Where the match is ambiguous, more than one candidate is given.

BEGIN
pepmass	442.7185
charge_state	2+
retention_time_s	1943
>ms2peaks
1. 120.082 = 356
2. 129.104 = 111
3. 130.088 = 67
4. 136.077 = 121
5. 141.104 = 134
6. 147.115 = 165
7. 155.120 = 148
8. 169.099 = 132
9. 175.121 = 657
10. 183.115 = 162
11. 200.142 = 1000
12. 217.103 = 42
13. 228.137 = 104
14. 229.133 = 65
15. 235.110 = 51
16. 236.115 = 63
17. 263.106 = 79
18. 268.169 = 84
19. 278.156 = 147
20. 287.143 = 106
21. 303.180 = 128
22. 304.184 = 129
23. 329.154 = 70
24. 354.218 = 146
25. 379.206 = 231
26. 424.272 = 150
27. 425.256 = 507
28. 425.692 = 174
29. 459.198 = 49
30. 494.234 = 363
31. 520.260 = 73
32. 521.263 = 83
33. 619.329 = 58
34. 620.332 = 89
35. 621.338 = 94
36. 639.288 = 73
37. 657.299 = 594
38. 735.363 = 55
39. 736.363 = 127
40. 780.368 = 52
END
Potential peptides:
* NIYN(+0.98)TMK | 0.99
Elemental formula: C38H61N9O13S | Backbone bonds with an ion: 5 of 6 | Protein match: Zinc-dependent alcohol dehydrogenase family protein (KII88_01880, A0AB35FY11) | Species: Leuconostoc gelidum | Measured neutral mass: 883.422 Da | Residues the ladder does not order: N1-I2
Peak annotations:
129.104: y1-18
130.088: y1-17
136.077: immonium Y
147.115: y1
200.142: a2
228.137: b2
278.156: y2
329.154: y5^2+
379.206: y3
494.234: y4
639.288: y5-18
657.299: y5

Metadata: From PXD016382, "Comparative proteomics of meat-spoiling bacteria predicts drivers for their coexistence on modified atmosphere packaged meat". The digesting enzyme was trypsin. Spectra were recorded on Q Exactive HF-X using HCD fragmentation.